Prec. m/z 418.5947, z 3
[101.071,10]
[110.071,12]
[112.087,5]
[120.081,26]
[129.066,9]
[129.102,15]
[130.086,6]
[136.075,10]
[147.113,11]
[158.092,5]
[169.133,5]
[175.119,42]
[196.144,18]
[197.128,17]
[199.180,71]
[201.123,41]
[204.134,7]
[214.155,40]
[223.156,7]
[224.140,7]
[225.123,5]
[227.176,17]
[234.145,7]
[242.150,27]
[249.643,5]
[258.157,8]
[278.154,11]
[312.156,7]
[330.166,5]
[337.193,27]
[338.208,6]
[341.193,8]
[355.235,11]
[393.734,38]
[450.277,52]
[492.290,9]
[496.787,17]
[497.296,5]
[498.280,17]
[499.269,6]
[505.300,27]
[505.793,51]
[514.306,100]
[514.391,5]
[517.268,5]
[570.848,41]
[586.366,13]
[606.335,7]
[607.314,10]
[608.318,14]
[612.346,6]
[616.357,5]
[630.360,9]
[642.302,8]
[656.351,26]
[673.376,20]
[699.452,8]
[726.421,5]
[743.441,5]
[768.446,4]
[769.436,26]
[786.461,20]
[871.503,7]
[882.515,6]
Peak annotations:
514.306	y9(2+)
199.180	a2
450.277	y8(2+)
505.793	y9-NH3(2+)
175.119	y1
570.848	y10(2+)
214.155	internal-IQ-CO
393.734	y7(2+)
505.300	y9-H2O(2+)
242.150	internal-IQ
337.193	y6(2+)
656.351	y6-NH3
769.436	y7-NH3
786.461	y7
673.376	y6
498.280	y4-NH3
227.176	b2
355.235	b3
101.071	immonium Q
341.193	internal-PSR
258.157	y4(2+)
338.208	b3-NH3
882.515	y8-NH3
497.296	y4-H2O
249.643	y4-NH3(2+)
112.087	immonium R-NH3
158.092	y1-NH3
616.357	y5
768.446	y7-H2O
First choice: IIQILGTPSRR
Estimated confidence: 99%
Modified residues: none | Monoisotopic mass: 1252.7616 Da | Cleavages seen: 8 of 10 | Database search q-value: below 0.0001 | Protein's organism: Toxoplasma gondii | Observed mass: 1252.762 Da

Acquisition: Sample origin: Toxoplasma gondii ME49. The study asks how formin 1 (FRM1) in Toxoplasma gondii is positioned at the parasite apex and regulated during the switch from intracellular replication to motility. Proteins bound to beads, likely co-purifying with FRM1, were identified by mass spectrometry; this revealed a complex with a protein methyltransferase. Proteolytic enzyme: trypsin. Spectra from Orbitrap Eclipse.